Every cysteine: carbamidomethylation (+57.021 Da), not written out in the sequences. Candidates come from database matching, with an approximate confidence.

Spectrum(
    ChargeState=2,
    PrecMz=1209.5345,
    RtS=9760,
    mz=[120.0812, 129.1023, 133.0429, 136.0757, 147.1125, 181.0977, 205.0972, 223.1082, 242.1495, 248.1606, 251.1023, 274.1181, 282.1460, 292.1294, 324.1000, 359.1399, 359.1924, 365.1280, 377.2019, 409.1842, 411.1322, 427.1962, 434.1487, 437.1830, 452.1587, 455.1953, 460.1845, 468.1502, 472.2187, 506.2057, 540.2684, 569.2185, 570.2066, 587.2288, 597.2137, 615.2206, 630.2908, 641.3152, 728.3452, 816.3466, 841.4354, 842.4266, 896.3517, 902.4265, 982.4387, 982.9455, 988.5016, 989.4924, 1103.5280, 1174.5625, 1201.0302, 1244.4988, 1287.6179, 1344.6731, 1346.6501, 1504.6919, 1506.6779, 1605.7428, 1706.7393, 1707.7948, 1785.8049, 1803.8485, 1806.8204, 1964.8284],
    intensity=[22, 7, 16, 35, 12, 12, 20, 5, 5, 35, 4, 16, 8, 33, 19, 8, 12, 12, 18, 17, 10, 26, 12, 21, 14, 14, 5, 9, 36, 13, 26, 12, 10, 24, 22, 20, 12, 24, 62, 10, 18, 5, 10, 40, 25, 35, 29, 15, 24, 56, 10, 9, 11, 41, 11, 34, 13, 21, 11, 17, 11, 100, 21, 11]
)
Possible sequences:
1. FGSYCPTTCGIADFLSTYQ[Deamidated]TK - near certain, 99%
Elemental formula: C107H156N24O36S2
Theoretical neutral mass: 2417.0556 Da
Precursor mass error: -0.5 ppm
Stretches of unproven order: F1-G2, P6-T7, G10-I11
Matched peaks: {"immonium F": 120.0812, "y1-H2O": 129.1023, "immonium C(cam)": 133.0429, "immonium Y": 136.0757, "y1": 147.1125, "b2": 205.0972, "internal-SY-CO": 223.1082, "internal-GIA": 242.1495, "y2": 248.1606, "internal-SY": 251.1023, "b3-H2O": 274.1181, "b3": 292.1294, "internal-YC": 324.1000, "internal-CPT": 359.1399, "y3-H2O": 359.1924, "y3": 377.2019, "internal-SYC": 411.1322, "a4": 427.1962, "b4-H2O": 437.1830, "b4": 455.1953, "internal-CPTT": 460.1845, "y4": 540.2684, "a5": 587.2288, "b5-H2O": 597.2137, "b5": 615.2206, "internal-PTTCGI": 630.2908, "y5": 641.3152, "y6": 728.3452, "y7": 841.4354, "b8-H2O": 896.3517, "y16^2": 902.4265, "y17^2": 982.4387, "y17^2 iso1": 982.9455, "y8": 988.5016, "y9": 1103.5280, "y10": 1174.5625, "precursor-NH3^2": 1201.0302, "b11": 1244.4988, "y12": 1344.6731, "y13": 1504.6919, "y14": 1605.7428, "y16": 1803.8485}

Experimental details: The origin of the sample is Homo sapiens. Sample details: material: formalin-fixed paraffin-embedded tumor tissue; clinical group: diffuse large B-cell lymphoma; mixed: patient tumor and super-SILAC cell line standard; extract: tryptic peptides, strong anion exchange fractionation. The digesting enzyme was trypsin. How were the ions fragmented? By HCD.